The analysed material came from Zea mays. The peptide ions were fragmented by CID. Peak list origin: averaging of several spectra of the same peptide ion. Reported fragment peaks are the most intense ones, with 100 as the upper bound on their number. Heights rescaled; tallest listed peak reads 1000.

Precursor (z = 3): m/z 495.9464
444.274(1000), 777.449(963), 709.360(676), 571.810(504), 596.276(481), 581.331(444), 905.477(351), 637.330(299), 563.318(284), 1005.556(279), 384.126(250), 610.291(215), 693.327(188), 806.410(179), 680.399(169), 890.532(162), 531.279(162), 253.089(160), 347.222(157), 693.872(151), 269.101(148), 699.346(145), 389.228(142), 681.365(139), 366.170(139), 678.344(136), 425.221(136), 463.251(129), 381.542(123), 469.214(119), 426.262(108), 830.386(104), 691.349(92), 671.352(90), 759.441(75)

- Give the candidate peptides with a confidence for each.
  #1 VLMHDIPVHPSLK (prob. 99%)

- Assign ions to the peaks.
  347.22 y3, 444.27 y4, 581.33 y5, 680.40 y6, 777.45 y7, 389.23 y7++, 890.53 y8, 1005.56 y9, 571.81 y10++, 381.54 y10+++, 637.33 y11++, 425.22 y11+++, 693.87 y12++, 596.28 b5, 709.36 b6, 806.41 b7, 905.48 b8, 426.26 y4-H2O, 563.32 y5-H2O, 759.44 y7-H2O, 691.35 b6-H2O, 681.37 a6, 253.09 internal-HD, 269.10 internal-MH, 366.17 internal-HDI, 384.13 internal-MHD